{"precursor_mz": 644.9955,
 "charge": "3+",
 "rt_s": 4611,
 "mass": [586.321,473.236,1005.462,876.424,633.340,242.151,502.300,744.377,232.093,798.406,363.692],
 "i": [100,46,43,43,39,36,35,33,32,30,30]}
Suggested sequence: (cam)-SSIQITGALEDQMNQLK (0.70)
Fragment annotation: {"b2": 232.09, "internal IQ": 242.15, "b4": 473.24, "y4": 502.30, "b5": 586.32, "y5": 633.34, "b8-NH3": 798.41, "y7": 876.42, "y8": 1005.46}

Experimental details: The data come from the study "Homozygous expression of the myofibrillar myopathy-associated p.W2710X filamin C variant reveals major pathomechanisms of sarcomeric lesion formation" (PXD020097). The origin of the sample is Mus musculus. Conditions of this sample: material: soleus muscle fiber sarcoplasm, laser-microdissected; extract: tryptic digest. Proteolysis: trypsin. What were the spectra measured on? Q Exactive.